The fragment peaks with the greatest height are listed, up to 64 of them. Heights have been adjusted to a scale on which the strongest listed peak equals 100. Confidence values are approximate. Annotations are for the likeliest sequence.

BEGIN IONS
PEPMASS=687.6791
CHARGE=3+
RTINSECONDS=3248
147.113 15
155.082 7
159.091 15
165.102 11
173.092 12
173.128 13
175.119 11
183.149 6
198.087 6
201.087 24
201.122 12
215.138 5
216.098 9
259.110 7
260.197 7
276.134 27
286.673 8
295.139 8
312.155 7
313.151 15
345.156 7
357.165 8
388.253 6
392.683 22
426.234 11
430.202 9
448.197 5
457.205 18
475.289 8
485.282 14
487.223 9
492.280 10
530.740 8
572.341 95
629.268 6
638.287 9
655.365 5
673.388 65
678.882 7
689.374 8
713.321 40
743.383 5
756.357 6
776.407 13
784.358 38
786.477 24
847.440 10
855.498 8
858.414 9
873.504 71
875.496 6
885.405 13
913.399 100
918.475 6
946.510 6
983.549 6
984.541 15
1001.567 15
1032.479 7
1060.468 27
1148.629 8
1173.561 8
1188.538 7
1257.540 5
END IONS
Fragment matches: y1 at 147.113, internal GP at 155.082, internal EA-CO at 173.092, internal SL-CO at 173.128, internal QS-H2O at 198.087, internal EA at 201.087, internal SL at 201.122, internal LT at 215.138, internal QS at 216.098, y2 at 260.197, internal FQ at 276.134, y5^2+ at 286.673, internal PSQ-H2O at 295.139, internal PSQ at 313.151, b7^2+ at 357.165, y3 at 388.253, b8^2+ at 392.683, internal PSQI at 426.234, b4 at 430.202, b9-H2O^2+ at 448.197, b9^2+ at 457.205, y4 at 475.289, b5 at 487.223, y9-H2O^2+ at 492.280, b10^2+ at 530.740, y5 at 572.341, b12^2+ at 638.287, y6 at 673.388, b7 at 713.321, b8 at 784.358, y7 at 786.477, y8-H2O at 855.498, y8 at 873.504, a9 at 885.405, b9 at 913.399, y9-H2O at 983.549, y9-NH3 at 984.541, y9 at 1001.567, a10 at 1032.479, b10 at 1060.468, y10 at 1148.629, b11 at 1188.538, b12-H2O at 1257.540
Plausible peptides:
1. SRGEGPEAEFQSLTPSQIK, near certain, 99%
Chemical formula: C88H141N25O32
Mass error: -1.0 ppm
Cleavages seen: 14 of 18
Taxon: Homo sapiens

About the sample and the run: organism=Homo sapiens. Experimental condition: strain: HEK293; material: cell lysate; extract: GFP-Trap affinity pull-down. Proteins were proteolysed with trypsin. The instrument in this experiment was Q Exactive HF-X; ions were fragmented by HCD.